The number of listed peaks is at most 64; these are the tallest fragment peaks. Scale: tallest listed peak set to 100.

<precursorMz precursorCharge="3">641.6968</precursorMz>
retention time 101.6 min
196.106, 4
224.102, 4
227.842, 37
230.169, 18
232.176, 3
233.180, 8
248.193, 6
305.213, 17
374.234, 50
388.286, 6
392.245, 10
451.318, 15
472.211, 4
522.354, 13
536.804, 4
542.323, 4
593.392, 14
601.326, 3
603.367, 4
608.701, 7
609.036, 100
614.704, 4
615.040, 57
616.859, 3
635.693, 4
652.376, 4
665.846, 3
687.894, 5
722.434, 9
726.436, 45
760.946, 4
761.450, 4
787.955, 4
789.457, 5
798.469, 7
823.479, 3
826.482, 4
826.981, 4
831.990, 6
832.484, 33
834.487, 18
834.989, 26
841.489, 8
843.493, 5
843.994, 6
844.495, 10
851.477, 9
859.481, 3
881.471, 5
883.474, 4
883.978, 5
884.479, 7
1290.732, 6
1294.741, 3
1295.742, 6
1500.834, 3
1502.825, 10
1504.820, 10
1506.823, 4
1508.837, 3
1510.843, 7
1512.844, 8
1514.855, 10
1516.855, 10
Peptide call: [TMTpro]-S[Phospho]PAK[TMTpro]EEAAK[TMTpro], 0.99
PTMs: a TMTpro tag on the N-terminus, phosphorylation on S1, a TMTpro tag on K4 and a TMTpro tag on K9
Precursor mass error: -0.5 ppm
Protein match: Fibrosin-1-like protein (FBRSL1, Q9HCM7)
Protein positions: 830-838
Precursor neutral mass: 1922.069 Da
Order taken from the database: P2-K4
Peak annotations:
609.036 prec-H3PO4+++
726.436 y(8)++
305.213 intact tag
451.318 y(1)
593.392 y(3)
522.354 y(2)
722.434 y(4)
851.477 y(5)
687.894 b(8)-H3PO4++
652.376 b(7)-H3PO4++
635.693 prec-H2O+++
472.211 b(1)
536.804 b(4)++
542.323 b(3)-H3PO4
665.846 b(6)++
616.859 b(6)-H3PO4++
601.326 b(5)++
859.481 internal PAK[TMTpro]EE

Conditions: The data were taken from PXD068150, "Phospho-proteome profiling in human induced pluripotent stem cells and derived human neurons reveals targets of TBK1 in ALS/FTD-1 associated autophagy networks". The sample was taken from Homo sapiens. The sample: method: TMTpro 18-plex, Orbitrap HCD MS2. Protease for the digest: trypsin. Fragmentation technique: HCD.